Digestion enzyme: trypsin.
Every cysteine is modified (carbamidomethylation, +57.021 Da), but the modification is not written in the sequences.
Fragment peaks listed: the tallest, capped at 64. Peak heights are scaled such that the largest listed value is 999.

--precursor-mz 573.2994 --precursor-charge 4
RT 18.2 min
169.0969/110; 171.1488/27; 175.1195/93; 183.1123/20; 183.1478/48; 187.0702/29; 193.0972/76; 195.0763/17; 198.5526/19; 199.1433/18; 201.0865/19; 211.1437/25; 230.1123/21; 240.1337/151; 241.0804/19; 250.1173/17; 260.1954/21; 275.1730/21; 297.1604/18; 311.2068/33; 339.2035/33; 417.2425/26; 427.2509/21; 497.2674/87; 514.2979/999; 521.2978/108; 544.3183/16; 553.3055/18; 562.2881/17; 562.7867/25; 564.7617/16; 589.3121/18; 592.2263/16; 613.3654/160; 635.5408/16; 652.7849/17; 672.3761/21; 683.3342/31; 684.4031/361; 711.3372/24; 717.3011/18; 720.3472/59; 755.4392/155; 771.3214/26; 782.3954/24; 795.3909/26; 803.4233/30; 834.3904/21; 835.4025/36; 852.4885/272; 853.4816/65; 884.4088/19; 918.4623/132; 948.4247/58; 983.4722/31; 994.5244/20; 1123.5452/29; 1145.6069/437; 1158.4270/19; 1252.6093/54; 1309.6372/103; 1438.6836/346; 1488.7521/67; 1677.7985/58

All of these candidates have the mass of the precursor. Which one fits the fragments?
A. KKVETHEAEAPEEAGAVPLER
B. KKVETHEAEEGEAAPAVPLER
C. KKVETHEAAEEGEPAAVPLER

Option C, KKVETHEAAEEGEPAAVPLER.

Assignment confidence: confident, 99%
Annotation: 175.12: y1+; 417.24: y3+; 514.30: y4+; 613.37: y5+; 684.40: y6+; 755.44: y7+; 852.49: y8+; 994.52: b9+; 562.29: b10++; 1252.61: b11+; 1309.64: b12+; 1438.68: b13+; 1677.80: b16+; 497.27: y4-NH3+; 711.34: b13-NH3++; 169.10: int(PA); 183.15: int(PL-CO); 187.07: int(EG); 201.09: int(EA); 211.14: int(PL); 240.13: int(PAA); 339.20: int(PAAV)